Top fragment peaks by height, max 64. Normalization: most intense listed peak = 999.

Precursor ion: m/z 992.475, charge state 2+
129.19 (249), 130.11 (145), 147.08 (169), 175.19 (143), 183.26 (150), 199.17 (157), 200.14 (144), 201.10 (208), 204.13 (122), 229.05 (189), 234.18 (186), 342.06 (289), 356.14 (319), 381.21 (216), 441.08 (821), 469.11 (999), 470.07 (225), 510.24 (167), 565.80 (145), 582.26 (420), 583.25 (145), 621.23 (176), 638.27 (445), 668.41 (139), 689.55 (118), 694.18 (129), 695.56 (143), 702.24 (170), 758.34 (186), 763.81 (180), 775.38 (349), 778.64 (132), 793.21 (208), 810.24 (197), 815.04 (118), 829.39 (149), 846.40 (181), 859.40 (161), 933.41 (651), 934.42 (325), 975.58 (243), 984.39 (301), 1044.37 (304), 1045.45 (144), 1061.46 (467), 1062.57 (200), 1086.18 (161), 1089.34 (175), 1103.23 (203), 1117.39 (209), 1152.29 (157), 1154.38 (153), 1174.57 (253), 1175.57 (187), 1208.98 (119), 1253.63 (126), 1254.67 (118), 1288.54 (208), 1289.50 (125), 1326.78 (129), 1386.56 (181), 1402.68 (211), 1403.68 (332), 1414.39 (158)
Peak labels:
b4	469.11
a4	441.08
y8	933.41
y9	1061.46
y5	638.27
b5	582.26
y6	775.38
y8 isotope	934.42
b3	356.14
precursor-NH3 2+	984.39
y10	1174.57
b4 isotope	470.07
y3	381.21
y12	1402.68
y11	1288.54
y9 isotope	1062.57
b7	810.24
y10 isotope	1175.57
y2	234.18
y6-NH3 or y13 2+	758.34
y7	846.40
y5-NH3	621.23
y1	147.08
y4	510.24
y7-NH3	829.39
b5 isotope	583.25
y11 isotope	1289.50
y14 2+	815.04
Peptide call: [Gln->pyro-Glu]-QEDLLNNIQSAHQEFSK [99%]
Elemental formula: C85H130N24O31; Monoisotopic mass: 1982.9334 Da; Bonds covered: 14 of 16; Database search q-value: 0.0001; Order not fixed by the main ion series: Q1-D3

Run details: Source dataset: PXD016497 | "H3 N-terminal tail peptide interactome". Sampled organism(s): Xenopus laevis. The sample: material: egg extract; extract: biotinylated H3.3 N-terminal tail peptide pull-down, streptavidin beads. The sample was digested using trypsin. Precursors were fragmented using HCD; instrument: Orbitrap Fusion. The fragment scans are low resolution (about ±0.5 m/z).